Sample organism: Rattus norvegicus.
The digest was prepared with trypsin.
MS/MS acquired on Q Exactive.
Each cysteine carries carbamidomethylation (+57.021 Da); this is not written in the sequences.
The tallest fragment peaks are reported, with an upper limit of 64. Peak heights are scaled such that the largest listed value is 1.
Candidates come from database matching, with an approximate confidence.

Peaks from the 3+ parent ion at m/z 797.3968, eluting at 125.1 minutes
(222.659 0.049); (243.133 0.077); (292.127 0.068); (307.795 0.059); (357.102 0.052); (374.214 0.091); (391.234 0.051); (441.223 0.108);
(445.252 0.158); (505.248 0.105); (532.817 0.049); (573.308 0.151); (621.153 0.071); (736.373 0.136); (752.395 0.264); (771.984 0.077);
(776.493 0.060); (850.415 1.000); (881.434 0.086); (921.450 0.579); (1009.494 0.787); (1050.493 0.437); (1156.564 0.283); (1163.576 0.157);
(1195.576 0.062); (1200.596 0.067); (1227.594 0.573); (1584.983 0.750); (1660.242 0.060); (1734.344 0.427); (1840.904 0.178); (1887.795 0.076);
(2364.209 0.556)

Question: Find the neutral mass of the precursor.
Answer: From (m/z − 1.00728) × 3 we get 2389.169 Da.

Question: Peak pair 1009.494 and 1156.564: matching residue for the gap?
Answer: The match is phenylalanine (F): gap 147.070, residue mass 147.068.

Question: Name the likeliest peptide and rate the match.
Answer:
1. [Gln->pyro-Glu]-QLRELEEQFALEAGGYQAGAAR | 99%

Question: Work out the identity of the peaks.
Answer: int. EL (243.133); int. YQ (292.127); y4 (374.214); b7²⁺ (441.223); y5 (445.252); b8²⁺ (505.248); y6 (573.308); y7 (736.373); b6 (752.395); y9 (850.415); b7 (881.434); y10 (921.450); b8 (1009.494); y11 (1050.493); b9 (1156.564); y12 (1163.576); b10 (1227.594)

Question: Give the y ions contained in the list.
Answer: y4, y5, y6, y7, y9, y10, y11 and y12.

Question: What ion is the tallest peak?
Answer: The ion y9 accounts for m/z 850.415: the last 9 residues (GGYQAGAAR), charge 1+.

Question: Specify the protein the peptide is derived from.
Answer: Peripherin (Prph, P21807), residues 336 to 357 (other genes whose proteins hold it: 1).